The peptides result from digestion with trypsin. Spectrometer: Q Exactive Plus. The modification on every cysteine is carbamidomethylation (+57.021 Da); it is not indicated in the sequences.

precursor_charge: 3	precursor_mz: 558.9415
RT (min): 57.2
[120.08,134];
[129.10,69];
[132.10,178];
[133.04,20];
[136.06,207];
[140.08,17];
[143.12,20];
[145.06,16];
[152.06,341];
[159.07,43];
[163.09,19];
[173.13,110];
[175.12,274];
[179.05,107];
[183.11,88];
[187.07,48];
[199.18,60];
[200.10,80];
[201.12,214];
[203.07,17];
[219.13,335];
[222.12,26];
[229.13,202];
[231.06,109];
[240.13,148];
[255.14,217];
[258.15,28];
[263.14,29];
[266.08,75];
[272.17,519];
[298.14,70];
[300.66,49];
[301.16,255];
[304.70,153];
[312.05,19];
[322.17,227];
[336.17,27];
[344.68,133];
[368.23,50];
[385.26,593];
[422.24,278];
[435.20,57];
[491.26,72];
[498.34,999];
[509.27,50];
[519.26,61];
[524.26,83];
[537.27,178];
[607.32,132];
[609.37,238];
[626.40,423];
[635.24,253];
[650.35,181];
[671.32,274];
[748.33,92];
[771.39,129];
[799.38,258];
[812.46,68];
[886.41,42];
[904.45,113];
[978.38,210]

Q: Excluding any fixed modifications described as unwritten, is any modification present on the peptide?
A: Yes. What should be reported: cyclisation to pyroglutamate on the N-terminus and phosphorylation on T3.

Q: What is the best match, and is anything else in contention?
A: [Gln->pyro-Glu]-QKT[Phospho]VDIDDAQILPR (confidence 0.99)

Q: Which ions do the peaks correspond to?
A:
y1 175.12
y2 272.17
y3 385.26
y4 498.34
y5 626.40
y7 812.46
b2 240.13
b5 635.24
b6 748.33
b8 978.38
y2-NH3 255.14
y3-NH3 368.23
y5-NH3 609.37
b2-H2O 222.12
b4-H3PO4 422.24
b5-H3PO4 537.27
b6-H3PO4 650.35
internal DA-CO 159.07
internal DA 187.07
internal AQ 200.10
internal DD-CO 203.07
internal DD 231.06

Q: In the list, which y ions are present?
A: y1, y2, y3, y4, y5 and y7.